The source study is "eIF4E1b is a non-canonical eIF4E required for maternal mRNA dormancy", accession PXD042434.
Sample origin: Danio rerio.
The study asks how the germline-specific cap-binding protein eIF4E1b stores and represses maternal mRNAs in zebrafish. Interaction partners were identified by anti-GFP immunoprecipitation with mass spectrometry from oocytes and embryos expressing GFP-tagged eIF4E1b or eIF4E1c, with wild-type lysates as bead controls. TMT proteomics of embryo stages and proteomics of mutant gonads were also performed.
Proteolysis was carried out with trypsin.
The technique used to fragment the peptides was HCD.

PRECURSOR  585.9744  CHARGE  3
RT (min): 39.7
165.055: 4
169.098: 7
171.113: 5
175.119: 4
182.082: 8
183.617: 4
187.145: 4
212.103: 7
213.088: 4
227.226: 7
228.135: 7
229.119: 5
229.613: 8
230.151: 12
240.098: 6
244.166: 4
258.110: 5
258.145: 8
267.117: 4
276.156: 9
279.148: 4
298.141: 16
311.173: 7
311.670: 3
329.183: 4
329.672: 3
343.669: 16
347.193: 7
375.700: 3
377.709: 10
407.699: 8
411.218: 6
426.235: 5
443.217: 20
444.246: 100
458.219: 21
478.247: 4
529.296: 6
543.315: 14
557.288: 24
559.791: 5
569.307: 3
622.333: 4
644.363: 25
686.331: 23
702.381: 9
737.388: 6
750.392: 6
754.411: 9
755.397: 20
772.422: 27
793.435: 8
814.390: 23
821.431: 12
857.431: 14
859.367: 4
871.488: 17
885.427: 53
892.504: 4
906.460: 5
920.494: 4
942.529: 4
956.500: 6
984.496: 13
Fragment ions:
169.098 internal PA
171.113 internal AV
228.135 internal VQ
229.119 internal VE
229.613 b4^2
240.098 internal EQ-H2O
258.110 internal EQ
258.145 y2-H2O
276.156 y2
279.148 b5^2
298.141 internal PAE
329.183 y3-H2O
343.669 b6^2
347.193 y3
377.709 y7-H2O^2
407.699 b7^2
426.235 y4-H2O
443.217 b8^2
444.246 y4
458.219 b4
529.296 a5
543.315 y5
557.288 b5
622.333 b6-CH4SO
644.363 y6
686.331 b6
750.392 b7-CH4SO
754.411 y7-H2O
755.397 y7-NH3
772.422 y7
814.390 b7
821.431 b8-CH4SO
857.431 a8
871.488 y8
885.427 b8
920.494 b9-CH4SO
942.529 y9
956.500 a9
984.496 b9
Matches:
  RGPM[Oxidation]VEQAVQTVPAEK, firm, 99%
Mods: oxidation on M4
Formula: C74H126N22O25S
Monoisotopic mass: 1754.8985 Da
Cleavages seen: 11 of 15
From protein: Zgc:55673 protein (lsm14b, A8E580)
Species: Danio rerio
Residues whose order the peaks leave open: R1-M4, E15-K16